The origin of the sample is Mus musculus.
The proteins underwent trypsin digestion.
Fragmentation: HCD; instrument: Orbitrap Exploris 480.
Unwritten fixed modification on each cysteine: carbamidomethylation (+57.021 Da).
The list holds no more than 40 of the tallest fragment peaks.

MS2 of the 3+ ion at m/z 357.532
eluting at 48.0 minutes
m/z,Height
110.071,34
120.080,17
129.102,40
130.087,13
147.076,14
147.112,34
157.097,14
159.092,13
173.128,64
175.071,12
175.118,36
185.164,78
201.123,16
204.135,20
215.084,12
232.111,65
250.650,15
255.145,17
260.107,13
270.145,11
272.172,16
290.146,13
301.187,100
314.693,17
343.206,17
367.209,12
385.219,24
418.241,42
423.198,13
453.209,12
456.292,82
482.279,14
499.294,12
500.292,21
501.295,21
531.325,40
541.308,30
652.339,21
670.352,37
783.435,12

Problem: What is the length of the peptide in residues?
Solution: The peptide has 10 residues.

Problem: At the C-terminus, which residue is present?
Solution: Lysine, written K.

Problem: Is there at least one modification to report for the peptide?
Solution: Modifications to report: none.

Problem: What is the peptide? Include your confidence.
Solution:
  LSSLEGVHTK | 99%

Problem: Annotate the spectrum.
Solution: 110.071 -> imm H, 129.102 -> y1-H2O, 130.087 -> y1-NH3, 147.112 -> y1, 173.128 -> a2, 201.123 -> b2, 270.145 -> b3-H2O, 367.209 -> y3-H2O, 385.219 -> y3, 423.198 -> int EGVH, 541.308 -> y5, 652.339 -> y6-H2O, 670.352 -> y6, 783.435 -> y7

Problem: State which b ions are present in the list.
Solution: b2.

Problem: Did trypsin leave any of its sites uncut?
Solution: There are none.

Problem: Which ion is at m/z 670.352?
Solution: At m/z 670.352: y6, corresponding to the last 6 residues (EGVHTK), charge 1+.